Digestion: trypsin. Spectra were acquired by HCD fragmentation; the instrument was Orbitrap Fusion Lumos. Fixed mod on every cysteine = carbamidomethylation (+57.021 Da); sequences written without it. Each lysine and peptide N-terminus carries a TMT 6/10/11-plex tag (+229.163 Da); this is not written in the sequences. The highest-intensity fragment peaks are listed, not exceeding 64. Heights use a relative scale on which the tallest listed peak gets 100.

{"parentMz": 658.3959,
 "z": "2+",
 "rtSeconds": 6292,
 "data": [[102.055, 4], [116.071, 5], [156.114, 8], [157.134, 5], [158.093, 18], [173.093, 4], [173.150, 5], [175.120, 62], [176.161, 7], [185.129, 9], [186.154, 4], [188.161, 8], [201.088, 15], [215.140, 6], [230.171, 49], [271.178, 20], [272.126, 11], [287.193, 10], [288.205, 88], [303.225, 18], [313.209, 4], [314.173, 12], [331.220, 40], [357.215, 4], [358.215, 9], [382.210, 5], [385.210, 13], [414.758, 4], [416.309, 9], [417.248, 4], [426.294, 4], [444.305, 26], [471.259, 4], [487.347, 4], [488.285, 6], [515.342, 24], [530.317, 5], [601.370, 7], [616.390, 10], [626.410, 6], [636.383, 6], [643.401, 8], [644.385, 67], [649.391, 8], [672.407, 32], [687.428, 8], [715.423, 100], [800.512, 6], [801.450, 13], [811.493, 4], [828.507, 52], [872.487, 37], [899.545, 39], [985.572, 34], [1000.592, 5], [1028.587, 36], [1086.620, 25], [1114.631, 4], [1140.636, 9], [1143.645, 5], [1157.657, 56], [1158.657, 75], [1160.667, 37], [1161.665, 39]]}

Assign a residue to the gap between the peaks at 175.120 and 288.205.
Taking the difference yields 113.085, in agreement with leucine or isoleucine (L/I), residue mass 113.084.

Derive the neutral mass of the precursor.
Applying (m/z − 1.00728) × 2 yields 1314.777 Da.

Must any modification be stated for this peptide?
Nope.

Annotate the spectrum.
102.055 imm. E, 157.134 int(IA-CO), 158.093 y_1-NH3, 173.093 int(AE-CO), 175.120 y_1, 185.129 int(IA), 201.088 int(AE), 230.171 intact tag, 271.178 y_2-NH3, 272.126 int(AEA), 288.205 y_2, 303.225 a_1, 314.173 int(IAE), 331.220 b_1, 385.210 int(IAEA), 416.309 a_2, 417.248 y_3, 426.294 b_2-H2O, 444.305 b_2, 471.259 y_4-NH3, 487.347 a_3, 488.285 y_4, 515.342 b_3, 601.370 y_5, 616.390 a_4, 644.385 b_4, 649.391 prec-H2O^2, 672.407 y_6, 687.428 a_5, 715.423 b_5, 800.512 a_6, 801.450 y_7, 828.507 b_6, 872.487 y_8, 899.545 b_7, 985.572 y_9, 1000.592 a_8, 1028.587 b_8

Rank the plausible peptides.
TIAEALAELR, very high, 99%

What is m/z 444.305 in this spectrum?
The identity of the m/z 444.305 peak is b_2: the first 2 residues (TI), charge 1+.

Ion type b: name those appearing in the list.
b1, b2, b3, b4, b5, b6, b7 and b8.

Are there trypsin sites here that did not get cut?
None.